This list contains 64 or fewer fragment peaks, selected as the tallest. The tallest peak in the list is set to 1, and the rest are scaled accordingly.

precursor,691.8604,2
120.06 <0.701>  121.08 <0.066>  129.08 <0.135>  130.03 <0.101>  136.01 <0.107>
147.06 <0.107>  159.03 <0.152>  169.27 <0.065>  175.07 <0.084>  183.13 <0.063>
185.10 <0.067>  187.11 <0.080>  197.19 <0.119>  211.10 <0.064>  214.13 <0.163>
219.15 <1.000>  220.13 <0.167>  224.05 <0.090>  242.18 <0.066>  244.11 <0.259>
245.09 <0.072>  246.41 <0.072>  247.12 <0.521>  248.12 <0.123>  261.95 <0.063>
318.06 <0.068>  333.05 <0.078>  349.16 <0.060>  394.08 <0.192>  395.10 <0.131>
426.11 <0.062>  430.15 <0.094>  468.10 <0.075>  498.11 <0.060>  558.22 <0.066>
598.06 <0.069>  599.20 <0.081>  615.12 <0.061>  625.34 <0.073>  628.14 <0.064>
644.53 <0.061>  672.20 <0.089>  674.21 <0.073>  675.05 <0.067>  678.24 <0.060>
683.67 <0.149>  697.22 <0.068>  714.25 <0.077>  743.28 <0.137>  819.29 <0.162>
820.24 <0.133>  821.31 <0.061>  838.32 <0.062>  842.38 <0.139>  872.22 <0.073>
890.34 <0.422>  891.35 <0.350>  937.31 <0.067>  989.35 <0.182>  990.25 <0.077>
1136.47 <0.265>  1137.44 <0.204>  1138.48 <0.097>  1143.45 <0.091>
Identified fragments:
129.08,y1-H2O
136.01,immonium Y
147.06,y1
219.15,a2
247.12,b2
394.08,b3
395.10,y3
558.22,y4
672.20,y5
819.29,y6
890.34,y7
989.35,y8
990.25,y8 iso1
1136.47,y9
1137.44,y9 iso1
Sequences that fit:
  FVFVAFNYFTK (very strong, 99%)
Theoretical neutral mass: 1381.7071 Da | Explained intensity: 41% | Backbone bonds with an ion: 8 of 10 | Observed mass: 1381.706 Da

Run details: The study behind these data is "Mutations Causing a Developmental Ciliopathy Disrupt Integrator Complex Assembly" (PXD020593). Species in the dataset: Drosophila melanogaster and Homo sapiens. Recorded for this sample: strain: S2. Protease used: trypsin. The mass spectrometer used for acquisition was Orbitrap Fusion. Fragment tolerance: 0.5 m/z.